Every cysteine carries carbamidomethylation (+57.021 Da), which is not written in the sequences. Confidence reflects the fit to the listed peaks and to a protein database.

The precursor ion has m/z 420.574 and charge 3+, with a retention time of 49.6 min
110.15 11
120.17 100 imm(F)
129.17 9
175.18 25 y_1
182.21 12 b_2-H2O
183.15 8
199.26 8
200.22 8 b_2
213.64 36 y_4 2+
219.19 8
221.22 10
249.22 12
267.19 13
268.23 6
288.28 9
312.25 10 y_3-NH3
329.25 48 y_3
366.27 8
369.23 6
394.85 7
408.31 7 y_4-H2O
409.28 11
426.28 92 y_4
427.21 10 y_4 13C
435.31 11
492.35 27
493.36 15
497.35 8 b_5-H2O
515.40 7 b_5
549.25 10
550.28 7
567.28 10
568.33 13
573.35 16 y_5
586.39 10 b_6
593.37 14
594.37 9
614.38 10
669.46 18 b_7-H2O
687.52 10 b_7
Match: KATLTATFPPGR [0.99]
Chemical formula: C57H94N16O16
Theoretical neutral mass: 1258.7034 Da
Intensity explained: 62%
Bonds covered: 7 of 11
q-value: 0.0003
Stretches of unproven order: K1-A2, T3-T5, P10-G11

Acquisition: Recorded for this sample: organism: Salmonella enterica serovar Typhimurium; material: cells; medium: M9CA medium with glucose. enzyme=trypsin. The instrument in this experiment was Orbitrap Fusion Lumos. Low-resolution MS/MS; allow 0.5 m/z on fragment masses.